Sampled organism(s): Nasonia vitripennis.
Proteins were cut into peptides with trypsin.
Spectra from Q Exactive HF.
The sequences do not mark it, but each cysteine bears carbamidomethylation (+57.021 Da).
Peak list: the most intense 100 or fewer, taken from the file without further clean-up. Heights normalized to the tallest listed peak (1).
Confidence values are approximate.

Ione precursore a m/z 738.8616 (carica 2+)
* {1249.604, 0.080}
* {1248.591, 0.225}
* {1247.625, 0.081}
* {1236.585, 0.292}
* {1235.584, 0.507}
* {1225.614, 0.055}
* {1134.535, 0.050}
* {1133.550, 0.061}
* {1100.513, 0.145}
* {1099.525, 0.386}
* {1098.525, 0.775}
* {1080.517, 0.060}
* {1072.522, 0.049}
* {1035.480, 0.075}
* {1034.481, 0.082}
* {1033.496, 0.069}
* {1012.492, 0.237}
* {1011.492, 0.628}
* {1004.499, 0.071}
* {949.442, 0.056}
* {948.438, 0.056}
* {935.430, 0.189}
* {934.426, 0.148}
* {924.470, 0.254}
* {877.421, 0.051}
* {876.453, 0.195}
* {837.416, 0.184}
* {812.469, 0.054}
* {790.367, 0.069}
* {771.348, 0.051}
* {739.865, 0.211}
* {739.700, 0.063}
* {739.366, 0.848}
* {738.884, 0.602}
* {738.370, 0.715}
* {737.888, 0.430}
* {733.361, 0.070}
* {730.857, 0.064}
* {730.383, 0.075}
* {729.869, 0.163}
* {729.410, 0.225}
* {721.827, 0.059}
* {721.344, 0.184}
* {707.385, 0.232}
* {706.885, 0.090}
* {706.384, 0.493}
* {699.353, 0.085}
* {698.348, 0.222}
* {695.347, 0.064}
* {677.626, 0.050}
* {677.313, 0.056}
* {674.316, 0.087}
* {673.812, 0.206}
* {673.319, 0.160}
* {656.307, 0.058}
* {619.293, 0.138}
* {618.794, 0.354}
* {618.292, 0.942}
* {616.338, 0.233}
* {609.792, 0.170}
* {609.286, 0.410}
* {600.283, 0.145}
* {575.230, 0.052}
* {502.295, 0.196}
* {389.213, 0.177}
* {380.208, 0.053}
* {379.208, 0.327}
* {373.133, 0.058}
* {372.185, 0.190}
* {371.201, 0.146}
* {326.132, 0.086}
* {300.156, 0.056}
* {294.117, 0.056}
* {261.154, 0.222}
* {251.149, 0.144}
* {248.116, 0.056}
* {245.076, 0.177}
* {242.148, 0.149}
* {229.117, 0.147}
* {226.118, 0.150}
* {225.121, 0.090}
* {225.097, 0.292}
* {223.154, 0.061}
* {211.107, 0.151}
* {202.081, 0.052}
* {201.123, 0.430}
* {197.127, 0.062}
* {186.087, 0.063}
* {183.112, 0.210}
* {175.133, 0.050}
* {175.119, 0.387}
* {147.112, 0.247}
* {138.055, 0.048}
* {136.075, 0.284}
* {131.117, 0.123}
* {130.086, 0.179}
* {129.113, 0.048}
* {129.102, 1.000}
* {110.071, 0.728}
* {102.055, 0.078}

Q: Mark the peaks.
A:
m/z 618.292: y11^2
m/z 1098.525: y10
m/z 110.071: immonium H
m/z 1011.492: y9
m/z 1235.584: y11
m/z 706.384: y6
m/z 609.286: y11-18^2
m/z 175.119: y1
m/z 1099.525: y10 M+1
m/z 618.794: y11^2 M+1
m/z 379.208: b3
m/z 225.097: int(HS)
m/z 1236.585: y11 M+1
m/z 924.470: y8
m/z 1012.492: y9 M+1
m/z 707.385: y6 M+1
m/z 673.812: y12-17^2
m/z 837.416: y7
m/z 609.792: y11-18^2 M+1
m/z 729.869: parent-18^2
m/z 673.319: y12-18^2
m/z 242.148: b2
m/z 619.293: y11^2 M+2
m/z 225.121: b2-17
m/z 674.316: y12-17^2 M+1
m/z 1080.517: y10-18
m/z 380.208: b3 M+1
m/z 771.348: b7
m/z 129.113: immonium R

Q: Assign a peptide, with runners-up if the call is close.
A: IQHSSSMPTFSVR, 90%

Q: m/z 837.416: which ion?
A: Ion y7 is the peak at m/z 837.416: the last 7 residues (MPTFSVR), charge 1+.

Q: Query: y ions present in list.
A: y1, y6, y7, y8, y9, y10 and y11.